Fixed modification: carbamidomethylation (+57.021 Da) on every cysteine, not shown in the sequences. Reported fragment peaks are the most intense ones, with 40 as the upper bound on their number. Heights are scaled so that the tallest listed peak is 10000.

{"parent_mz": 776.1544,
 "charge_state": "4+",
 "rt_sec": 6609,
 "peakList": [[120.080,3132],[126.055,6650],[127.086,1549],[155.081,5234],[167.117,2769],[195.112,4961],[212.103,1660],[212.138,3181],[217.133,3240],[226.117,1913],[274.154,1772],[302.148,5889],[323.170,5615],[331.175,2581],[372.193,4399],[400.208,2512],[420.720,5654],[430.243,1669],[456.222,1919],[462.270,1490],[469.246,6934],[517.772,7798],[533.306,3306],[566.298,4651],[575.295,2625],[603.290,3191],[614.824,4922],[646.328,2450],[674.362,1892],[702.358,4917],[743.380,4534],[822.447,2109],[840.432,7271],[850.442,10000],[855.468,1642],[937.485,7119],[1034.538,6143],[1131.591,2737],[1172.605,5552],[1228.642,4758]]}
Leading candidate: GPYPPGPLAPPQPFGPGFVPPPPPPPYGPGR, probability 90%
Modifications: none; Mass error: -2.5 ppm; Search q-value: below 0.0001; From protein: Submaxillary gland androgen-regulated protein 3B (SMR3B, P02814); Precursor neutral mass: 3100.588 Da
Explained peaks: 646.328 y6; 743.380 y7; 372.193 y7++; 840.432 y8; 420.720 y8++; 937.485 y9; 469.246 y9++; 1034.538 y10; 517.772 y10++; 1131.591 y11; 566.298 y11++; 1228.642 y12; 614.824 y12++; 155.081 b2; 850.442 b9; 1172.605 b12; 127.086 a2; 822.447 a9; 167.117 int(PP-CO); 195.112 int(PP); 212.103 int(GPG); 226.117 int(PQ); 302.148 int(PFG); 323.170 int(PPQ); 456.222 int(PFGPG); 462.270 int(PPGPL); 533.306 int(PPGPLA); 603.290 int(PFGPGF); 120.080 F immonium

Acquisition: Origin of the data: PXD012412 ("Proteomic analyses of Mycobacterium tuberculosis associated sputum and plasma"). The study covers Mycobacterium tuberculosis and Homo sapiens. The sample: extract: FASP tryptic digest. The sample was digested using trypsin. Fragment spectra were generated by HCD and measured on Q Exactive.